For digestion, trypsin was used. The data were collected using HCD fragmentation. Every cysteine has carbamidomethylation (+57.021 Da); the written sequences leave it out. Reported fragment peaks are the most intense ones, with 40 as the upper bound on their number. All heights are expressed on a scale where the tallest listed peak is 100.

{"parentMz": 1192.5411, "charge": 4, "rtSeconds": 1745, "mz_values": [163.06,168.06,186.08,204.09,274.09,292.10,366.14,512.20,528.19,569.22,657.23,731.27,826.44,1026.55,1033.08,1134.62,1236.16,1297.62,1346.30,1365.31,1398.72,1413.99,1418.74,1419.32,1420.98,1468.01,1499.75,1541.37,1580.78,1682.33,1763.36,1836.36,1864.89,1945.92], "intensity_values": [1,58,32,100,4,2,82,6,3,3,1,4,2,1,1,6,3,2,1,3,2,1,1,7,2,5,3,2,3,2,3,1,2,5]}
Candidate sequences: unidentified
Measured neutral mass: 4766.135 Da